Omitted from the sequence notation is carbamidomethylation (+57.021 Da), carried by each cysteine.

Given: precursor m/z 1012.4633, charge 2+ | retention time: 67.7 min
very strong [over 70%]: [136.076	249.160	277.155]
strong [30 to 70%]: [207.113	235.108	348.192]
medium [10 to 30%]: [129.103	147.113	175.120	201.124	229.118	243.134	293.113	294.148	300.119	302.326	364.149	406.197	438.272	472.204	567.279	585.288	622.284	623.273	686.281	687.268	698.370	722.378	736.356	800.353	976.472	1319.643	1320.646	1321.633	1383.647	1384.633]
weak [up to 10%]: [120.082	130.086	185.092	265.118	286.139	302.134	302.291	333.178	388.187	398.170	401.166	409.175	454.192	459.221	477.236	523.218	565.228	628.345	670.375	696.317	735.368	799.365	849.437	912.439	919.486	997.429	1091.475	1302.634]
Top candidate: LYAYEPSDTALLYDN(+0.98)M(+15.99)K
Assignment confidence: favoured, 75%
Could also be: anything else, outside chance, 25%
Observed mass: 2022.912 Da
Peak identities: 136.076 Imm-Y, 277.155 b2, 249.160 a2, 348.192 b3, 207.113 internal-YA-CO, 235.108 internal-YA, 1320.646 b12-H2O iso1, 294.148 y2, 585.288 internal-PSDTAL, 1319.643 b12-H2O, 300.119 internal-PSD, 472.204 internal-PSDTA, 293.113 internal-YE, 364.149 internal-AYE, 1384.633 y12, 129.103 y1-H2O, 622.284 b5-H2O, 687.268 y5, 147.113 y1, 800.353 y6, 736.356 y6-CH4SO, 401.166 internal-PSDT, 130.086 y1-NH3, 185.092 internal-PS, 849.437 y7-CH4SO, 398.170 internal-YAY, 265.118 internal-YE-CO, 409.175 y3

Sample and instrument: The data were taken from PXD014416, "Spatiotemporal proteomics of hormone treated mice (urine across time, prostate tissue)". The material is from Mus musculus. Proteins were subjected to digestion with trypsin. For these measurements the instrument was Q Exactive and fragmentation was done by HCD.